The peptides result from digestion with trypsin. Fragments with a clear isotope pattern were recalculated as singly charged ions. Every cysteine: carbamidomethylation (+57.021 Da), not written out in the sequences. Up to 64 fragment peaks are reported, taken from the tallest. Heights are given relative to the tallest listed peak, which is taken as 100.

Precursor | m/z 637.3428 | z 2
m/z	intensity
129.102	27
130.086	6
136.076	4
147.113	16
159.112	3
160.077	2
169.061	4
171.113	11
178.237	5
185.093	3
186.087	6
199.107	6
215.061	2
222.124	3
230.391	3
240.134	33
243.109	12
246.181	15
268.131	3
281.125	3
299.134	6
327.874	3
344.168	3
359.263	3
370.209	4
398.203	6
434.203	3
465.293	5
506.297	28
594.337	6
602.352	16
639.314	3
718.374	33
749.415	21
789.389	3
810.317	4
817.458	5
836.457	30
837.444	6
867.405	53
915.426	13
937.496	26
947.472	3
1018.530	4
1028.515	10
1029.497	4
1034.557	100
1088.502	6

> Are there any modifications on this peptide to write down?
Affirmative: cyclisation to pyroglutamate on the N-terminus.

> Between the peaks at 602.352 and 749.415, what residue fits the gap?
The peaks are 147.063 apart, matching phenylalanine (F) with residue mass 147.068.

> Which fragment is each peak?
y(1)-H2O 129.102
y(1)-NH3 130.086
y(1) 147.113
internal PT-CO 171.113
internal PT 199.107
b(2)-H2O 222.124
b(2) 240.134
y(2) 246.181
y(3) 359.263
y(6) 602.352
y(7) 749.415
y(8) 836.457
b(9) 915.426
y(9) 937.496
b(10) 1028.515
y(10) 1034.557

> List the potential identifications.
- [-17.0265]-QKPTSFGGEIVK	99%

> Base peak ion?
It is y(10) at m/z 1034.557: the last 10 residues (PTSFGGEIVK), charge 1+.

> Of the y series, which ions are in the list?
y1, y2, y3, y6, y7, y8, y9 and y10.

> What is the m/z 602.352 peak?
m/z 602.352 represents y(6), namely the last 6 residues (GGEIVK), charge 1+.